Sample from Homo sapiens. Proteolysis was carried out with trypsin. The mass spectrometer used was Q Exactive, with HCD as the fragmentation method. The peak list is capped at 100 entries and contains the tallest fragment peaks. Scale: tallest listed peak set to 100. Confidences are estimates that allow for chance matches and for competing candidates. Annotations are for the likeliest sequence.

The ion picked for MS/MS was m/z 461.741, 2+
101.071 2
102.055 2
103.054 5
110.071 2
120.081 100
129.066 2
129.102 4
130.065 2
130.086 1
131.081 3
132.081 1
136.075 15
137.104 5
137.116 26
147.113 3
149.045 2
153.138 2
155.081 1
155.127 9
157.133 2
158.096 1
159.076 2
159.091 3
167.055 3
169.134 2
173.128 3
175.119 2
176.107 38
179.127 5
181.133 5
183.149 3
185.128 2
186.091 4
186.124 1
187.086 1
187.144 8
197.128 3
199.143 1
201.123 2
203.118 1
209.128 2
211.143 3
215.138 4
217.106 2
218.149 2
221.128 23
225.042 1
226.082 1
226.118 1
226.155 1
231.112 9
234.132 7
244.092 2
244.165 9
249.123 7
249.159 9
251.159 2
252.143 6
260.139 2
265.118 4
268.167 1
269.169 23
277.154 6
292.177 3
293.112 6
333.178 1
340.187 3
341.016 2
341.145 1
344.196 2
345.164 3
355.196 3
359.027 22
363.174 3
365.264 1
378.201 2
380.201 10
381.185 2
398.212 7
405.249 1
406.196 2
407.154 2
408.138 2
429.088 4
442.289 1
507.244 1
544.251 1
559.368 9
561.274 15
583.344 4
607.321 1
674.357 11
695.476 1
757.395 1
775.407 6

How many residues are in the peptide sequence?
Residue count: 7.

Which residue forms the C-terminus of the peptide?
K, lysine.

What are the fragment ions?
* 155.127 = y1 +K[Label:13C(6)15N(2)]
* 269.169 = y2 +N
* 398.212 = y3 +E
* 561.274 = y4 +Y
* 674.357 = y5 +L
* 775.407 = y6 +T
* 249.123 = b2 +FT
* 137.116 = y1-H2O
* 251.159 = y2-H2O
* 252.143 = y2-NH3
* 380.201 = y3-H2O
* 381.185 = y3-NH3
* 544.251 = y4-NH3
* 757.395 = y6-H2O
* 231.112 = b2-H2O
* 344.196 = b3-H2O
* 221.128 = a2
* 187.144 = int TL-CO
* 197.128 = int TL-H2O
* 215.138 = int TL
* 226.082 = int EN-H2O
* 244.092 = int EN
* 249.159 = int LY-CO
* 265.118 = int YE-CO
* 277.154 = int LY
* 293.112 = int YE
* 378.201 = int TLY
* 406.196 = int LYE
* 407.154 = int YEN
* 507.244 = int TLYE
* 102.055 = immonium E
* 120.081 = immonium F
* 136.075 = immonium Y

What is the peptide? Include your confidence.
FTLYENK[Label:13C(6)15N(2)]
Assignment confidence: 99%